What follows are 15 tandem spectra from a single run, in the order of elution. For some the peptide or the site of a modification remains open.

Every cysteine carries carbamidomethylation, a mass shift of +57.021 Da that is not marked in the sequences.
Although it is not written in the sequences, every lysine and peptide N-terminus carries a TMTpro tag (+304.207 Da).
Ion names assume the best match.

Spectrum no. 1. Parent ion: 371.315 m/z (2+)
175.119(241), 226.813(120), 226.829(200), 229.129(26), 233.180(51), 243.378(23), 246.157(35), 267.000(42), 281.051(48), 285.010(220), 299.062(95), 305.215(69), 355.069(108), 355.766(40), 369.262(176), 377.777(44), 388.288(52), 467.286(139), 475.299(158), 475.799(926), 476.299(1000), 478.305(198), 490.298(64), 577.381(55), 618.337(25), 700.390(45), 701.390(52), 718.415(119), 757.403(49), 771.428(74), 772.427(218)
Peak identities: none made
Possible peptides: unidentified

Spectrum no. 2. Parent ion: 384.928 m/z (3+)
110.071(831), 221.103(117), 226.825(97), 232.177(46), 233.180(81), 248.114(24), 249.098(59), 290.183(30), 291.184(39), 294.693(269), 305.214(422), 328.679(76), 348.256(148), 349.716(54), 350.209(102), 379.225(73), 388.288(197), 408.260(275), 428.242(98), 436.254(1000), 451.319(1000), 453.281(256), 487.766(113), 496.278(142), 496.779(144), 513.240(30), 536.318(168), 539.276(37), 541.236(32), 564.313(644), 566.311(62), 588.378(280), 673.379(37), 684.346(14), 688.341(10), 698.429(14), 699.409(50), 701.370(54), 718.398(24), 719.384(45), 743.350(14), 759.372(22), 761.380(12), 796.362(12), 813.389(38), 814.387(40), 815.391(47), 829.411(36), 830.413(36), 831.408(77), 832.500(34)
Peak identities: none made
Possible peptides: unknown

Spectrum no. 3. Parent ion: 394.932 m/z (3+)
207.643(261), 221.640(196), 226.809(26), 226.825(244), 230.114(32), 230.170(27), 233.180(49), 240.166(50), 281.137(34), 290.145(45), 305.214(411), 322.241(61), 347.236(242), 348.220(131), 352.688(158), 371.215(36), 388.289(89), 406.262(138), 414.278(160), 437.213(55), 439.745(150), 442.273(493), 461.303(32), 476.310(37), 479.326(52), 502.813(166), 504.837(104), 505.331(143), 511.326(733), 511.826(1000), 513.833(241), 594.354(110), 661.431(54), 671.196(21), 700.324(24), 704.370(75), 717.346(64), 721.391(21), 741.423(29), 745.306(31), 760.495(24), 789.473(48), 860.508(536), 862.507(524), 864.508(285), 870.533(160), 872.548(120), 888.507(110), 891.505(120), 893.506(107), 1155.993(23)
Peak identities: none made
Possible peptides: no reliable match

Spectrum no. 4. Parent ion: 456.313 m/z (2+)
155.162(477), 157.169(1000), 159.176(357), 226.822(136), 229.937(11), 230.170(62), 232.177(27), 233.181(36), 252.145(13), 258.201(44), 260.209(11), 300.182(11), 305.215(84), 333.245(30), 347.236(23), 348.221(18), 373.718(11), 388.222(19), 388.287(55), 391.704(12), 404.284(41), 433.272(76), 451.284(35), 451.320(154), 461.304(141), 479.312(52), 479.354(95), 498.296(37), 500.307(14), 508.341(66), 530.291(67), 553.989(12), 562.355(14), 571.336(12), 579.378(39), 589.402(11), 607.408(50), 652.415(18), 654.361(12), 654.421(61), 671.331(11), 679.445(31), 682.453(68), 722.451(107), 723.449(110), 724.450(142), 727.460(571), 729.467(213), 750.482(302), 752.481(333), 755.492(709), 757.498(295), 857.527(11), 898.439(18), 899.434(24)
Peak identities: none made
Possible peptides: not identified

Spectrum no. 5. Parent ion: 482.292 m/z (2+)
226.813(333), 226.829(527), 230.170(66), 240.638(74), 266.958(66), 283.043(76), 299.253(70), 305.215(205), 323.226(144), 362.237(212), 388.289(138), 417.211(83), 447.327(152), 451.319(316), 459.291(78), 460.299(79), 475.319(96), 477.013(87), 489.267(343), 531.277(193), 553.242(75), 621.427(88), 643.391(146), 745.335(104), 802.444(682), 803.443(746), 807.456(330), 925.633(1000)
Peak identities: none made
Possible peptides: unknown

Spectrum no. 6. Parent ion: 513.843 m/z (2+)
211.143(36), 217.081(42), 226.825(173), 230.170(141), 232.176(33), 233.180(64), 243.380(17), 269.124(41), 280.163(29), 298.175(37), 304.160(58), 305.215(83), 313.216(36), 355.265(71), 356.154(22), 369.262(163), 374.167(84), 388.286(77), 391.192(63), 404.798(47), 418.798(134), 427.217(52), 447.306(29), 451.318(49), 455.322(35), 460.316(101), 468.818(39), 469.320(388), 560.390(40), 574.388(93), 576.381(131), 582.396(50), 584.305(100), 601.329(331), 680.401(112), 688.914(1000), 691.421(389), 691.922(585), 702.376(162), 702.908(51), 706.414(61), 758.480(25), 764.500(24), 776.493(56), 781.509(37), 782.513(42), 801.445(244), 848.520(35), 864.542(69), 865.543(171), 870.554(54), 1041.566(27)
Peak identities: none made
Possible peptides: unassigned

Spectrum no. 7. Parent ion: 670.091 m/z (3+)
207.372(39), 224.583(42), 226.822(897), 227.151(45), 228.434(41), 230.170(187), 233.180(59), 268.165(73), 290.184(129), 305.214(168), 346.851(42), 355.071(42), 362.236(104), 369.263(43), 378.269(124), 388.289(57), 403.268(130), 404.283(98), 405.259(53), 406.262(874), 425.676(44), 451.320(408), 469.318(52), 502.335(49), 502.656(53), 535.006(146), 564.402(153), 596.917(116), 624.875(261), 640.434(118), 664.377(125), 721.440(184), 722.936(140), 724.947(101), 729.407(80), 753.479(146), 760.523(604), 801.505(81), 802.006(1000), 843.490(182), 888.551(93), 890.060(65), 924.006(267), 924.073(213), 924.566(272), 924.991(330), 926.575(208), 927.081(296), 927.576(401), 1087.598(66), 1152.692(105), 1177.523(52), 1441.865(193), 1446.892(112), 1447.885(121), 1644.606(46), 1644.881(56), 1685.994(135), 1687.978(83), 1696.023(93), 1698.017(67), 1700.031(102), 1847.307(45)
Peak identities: 451.320 is y1 +K, 564.402 is y2 +I, 760.523 is y4 +PV, 596.917 is y5^2 +K, 640.434 is y6^2 +S, 753.479 is y8^2 +PE, 502.656 is y8^3, 802.006 is y9^2 +P, 535.006 is y9^3, 406.262 is b1 +T, 729.407 is b4 +PPE, 624.875 is b6^2 +SK, 722.936 is b8^2 +PV, 378.269 is a1, 843.490 is int. PPESK, 305.214 is intact tag
Possible peptides:
- TPPESKPVIK | probable, 95%

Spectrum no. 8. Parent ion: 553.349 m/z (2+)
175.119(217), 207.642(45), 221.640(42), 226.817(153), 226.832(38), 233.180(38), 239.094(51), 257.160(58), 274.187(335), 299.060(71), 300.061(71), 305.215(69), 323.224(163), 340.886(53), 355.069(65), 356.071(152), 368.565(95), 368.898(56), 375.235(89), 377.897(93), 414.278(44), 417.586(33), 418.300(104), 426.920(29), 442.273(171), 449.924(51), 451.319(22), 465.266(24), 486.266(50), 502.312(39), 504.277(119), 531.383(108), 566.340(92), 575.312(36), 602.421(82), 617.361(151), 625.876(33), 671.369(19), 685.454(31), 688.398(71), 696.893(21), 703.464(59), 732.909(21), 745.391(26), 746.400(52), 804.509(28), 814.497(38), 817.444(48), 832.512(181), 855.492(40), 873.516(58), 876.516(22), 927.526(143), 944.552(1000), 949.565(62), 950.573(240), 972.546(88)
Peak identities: 175.119 is y1 +R, 274.187 is y2 +V, 504.277 is y4 +TE, 575.312 is y5 +A, 688.398 is y6 +L, 418.300 is b1 +L, 531.383 is b2 +L, 602.421 is b3 +A, 703.464 is b4 +T, 832.512 is b5 +E, 257.160 is y2-NH3, 486.266 is y4-H2O, 671.369 is y6-NH3, 685.454 is b4-H2O, 814.497 is b5-H2O, 804.509 is a5, 305.215 is intact tag
Possible peptides:
- LLATEVR | probable, 90%

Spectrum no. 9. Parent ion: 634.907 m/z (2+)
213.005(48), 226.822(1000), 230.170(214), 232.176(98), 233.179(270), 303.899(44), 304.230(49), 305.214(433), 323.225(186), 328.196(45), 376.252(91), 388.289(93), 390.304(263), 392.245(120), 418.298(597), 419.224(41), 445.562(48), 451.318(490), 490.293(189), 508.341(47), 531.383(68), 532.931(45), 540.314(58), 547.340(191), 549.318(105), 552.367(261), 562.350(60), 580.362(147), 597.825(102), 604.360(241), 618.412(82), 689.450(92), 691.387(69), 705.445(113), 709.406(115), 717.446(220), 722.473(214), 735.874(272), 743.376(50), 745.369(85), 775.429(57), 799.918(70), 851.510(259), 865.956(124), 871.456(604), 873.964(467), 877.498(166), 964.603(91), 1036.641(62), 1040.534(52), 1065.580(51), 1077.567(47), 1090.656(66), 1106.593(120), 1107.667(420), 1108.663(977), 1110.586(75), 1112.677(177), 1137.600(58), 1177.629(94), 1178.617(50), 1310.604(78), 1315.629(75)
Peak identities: none made
Possible peptides: none found

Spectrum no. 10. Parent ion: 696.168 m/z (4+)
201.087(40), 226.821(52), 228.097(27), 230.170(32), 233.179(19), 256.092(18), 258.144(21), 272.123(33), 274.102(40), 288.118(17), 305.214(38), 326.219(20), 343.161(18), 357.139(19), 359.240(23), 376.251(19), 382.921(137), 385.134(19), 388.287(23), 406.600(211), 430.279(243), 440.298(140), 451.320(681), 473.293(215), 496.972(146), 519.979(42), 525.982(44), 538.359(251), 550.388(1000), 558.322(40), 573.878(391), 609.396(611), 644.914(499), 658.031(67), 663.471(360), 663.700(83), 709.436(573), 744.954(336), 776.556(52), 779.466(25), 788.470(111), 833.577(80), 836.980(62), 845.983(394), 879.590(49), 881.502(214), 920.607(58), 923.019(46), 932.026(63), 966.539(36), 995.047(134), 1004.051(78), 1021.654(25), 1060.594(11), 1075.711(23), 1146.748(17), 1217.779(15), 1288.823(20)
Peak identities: none made
Possible peptides: no confident match

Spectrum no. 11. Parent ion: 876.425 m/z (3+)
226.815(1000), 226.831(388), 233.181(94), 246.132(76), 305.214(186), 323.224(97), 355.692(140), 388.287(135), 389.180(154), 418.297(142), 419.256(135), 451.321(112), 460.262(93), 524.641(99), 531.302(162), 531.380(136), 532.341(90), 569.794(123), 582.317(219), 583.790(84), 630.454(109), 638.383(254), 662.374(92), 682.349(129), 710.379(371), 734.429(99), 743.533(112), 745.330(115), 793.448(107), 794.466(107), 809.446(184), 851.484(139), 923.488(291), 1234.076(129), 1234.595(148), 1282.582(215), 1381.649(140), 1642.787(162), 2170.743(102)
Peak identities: none made
Possible peptides: no confident match

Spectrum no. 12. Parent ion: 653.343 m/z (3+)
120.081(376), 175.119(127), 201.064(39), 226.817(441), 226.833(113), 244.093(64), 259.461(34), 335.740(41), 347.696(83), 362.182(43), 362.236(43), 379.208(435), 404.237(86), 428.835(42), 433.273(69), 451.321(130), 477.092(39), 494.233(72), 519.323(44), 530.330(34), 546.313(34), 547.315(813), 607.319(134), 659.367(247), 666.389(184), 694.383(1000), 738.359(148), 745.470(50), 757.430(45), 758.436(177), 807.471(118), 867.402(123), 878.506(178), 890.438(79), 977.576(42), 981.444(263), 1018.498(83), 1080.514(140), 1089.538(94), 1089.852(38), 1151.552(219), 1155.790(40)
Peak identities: none made
Possible peptides: unknown

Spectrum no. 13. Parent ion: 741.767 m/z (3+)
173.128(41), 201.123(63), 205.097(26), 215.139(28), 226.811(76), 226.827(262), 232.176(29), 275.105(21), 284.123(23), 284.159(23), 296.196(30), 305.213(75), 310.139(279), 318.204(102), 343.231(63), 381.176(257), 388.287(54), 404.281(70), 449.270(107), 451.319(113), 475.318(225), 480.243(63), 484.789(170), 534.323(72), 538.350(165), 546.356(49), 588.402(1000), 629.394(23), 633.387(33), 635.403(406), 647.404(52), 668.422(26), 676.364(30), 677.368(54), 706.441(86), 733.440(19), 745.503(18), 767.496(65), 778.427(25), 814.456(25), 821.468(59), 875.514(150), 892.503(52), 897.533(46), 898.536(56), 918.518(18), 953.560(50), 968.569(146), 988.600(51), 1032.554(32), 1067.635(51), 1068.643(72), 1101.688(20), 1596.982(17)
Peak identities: 205.097 is y1 +W, 546.356 is b2 +QL, 647.404 is b3 +T, 875.514 is b5 +ID, 988.600 is b6 +L, 1101.688 is b7 +L, 767.496 is b8^2 +K, 953.560 is b11^2 +EEN, 629.394 is b3-H2O, 305.213 is intact tag
Possible peptides:
- QLTIDLLKEENLW | probable, 90%
Apparently also in the isolation window: VALPPDAVLTVTLSDASLADAPSK/4 at m/z 740.68, with 451.319 is y1, 475.318 is b2, 538.350 is y2, 588.402 is b3, 635.403 is y3, 706.441 is y4, 821.468 is y5, 892.503 is y6, 897.533 is b6, 968.569 is b7, 1067.635 is b8

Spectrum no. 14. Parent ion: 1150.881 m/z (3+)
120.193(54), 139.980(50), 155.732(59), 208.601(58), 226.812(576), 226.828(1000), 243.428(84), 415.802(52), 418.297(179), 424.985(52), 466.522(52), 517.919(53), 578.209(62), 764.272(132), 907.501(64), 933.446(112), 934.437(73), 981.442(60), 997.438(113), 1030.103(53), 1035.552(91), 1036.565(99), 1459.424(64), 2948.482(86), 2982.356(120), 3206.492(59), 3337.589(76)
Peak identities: none made
Possible peptides: no reliable match

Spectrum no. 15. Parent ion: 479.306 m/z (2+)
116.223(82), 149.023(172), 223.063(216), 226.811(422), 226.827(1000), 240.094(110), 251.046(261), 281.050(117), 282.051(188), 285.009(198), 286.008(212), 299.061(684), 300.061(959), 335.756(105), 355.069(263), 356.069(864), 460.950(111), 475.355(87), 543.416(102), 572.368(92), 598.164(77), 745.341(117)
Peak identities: none made
Possible peptides: unidentified

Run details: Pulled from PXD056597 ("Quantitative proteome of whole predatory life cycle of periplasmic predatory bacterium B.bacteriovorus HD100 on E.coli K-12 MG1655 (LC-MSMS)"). The sample originates from Bdellovibrio bacteriovorus HD100. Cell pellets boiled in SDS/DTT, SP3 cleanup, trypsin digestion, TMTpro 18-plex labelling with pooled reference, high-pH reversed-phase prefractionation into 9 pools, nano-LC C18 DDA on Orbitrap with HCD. The sample: strain: HD100 and K-12 MG1655; material: cell pellet; genotype: wild type; medium: Ca/HEPES buffer. Digestion enzyme: trypsin. Acquired on Orbitrap Fusion Lumos.